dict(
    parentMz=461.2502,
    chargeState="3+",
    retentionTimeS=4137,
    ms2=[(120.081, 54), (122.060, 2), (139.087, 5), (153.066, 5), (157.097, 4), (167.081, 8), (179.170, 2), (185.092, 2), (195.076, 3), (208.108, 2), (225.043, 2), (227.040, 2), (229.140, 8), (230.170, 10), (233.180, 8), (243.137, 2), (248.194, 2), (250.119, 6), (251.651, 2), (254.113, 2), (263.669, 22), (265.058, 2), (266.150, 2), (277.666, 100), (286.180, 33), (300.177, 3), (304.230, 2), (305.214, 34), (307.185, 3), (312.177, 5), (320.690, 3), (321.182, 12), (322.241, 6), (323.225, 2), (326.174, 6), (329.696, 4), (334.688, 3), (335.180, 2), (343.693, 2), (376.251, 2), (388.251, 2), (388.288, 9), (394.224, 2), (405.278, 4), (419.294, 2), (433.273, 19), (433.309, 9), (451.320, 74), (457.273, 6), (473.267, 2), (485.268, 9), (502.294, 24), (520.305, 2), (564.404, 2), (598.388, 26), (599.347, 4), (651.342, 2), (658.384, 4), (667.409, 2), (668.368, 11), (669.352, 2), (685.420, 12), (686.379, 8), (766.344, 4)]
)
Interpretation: (+304.21)-AGPS(+79.97)YAK(+304.21) (30%); (+304.21)-AGPS(+79.97)FSK(+304.21) (30%)
The evidence is split between these peptides.
Matched peaks for the first candidate: {"451.320": "y1", "685.420": "y3", "376.251": "b1", "433.273": "b2", "433.309": "y1-H2O", "667.409": "y3-H2O", "599.347": "b4-H3PO4", "405.278": "a2", "305.214": "whole tag"}

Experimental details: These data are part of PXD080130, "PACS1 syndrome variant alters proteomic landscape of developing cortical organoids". Sampled organism(s): Homo sapiens. Recorded for this sample: material: cortical organoids. Cleavage enzyme: trypsin. Acquired on Orbitrap Fusion Lumos with HCD.